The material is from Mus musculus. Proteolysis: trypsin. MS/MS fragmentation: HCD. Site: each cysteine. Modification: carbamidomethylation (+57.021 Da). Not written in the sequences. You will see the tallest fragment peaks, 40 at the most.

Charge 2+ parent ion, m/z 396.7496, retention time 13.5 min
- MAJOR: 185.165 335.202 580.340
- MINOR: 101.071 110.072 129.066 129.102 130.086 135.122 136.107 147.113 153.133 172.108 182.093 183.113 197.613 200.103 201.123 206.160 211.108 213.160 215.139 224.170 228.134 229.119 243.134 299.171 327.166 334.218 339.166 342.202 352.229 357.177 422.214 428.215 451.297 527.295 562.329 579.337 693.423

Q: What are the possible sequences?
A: VIEVQAK[Label:13C(6)]
P(correct): 99%

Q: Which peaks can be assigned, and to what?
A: 185.165 [a(2)] | 580.340 [y(5)] | 335.202 [y(3)-NH3] | 224.170 [y(2)] | 339.166 [EVQ-H2O internal] | 451.297 [y(4)] | 334.218 [y(3)-H2O] | 101.071 [immonium Q] | 135.122 [y(1)-H2O] | 693.423 [y(6)] | 352.229 [y(3)] | 357.177 [EVQ internal] | 153.133 [y(1)] | 243.134 [IE internal] | 211.108 [EV-H2O internal] | 562.329 [y(5)-H2O] | 213.160 [b(2)] | 228.134 [VQ internal] | 201.123 [EV-CO internal] | 136.107 [y(1)-NH3] | 215.139 [IE-CO internal] | 200.103 [QA internal] | 428.215 [EVQA internal] | 229.119 [EV internal] | 342.202 [b(3)] | 299.171 [VQA internal] | 172.108 [QA-CO internal] | 206.160 [y(2)-H2O]

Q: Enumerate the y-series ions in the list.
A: y1, y2, y3, y4, y5 and y6.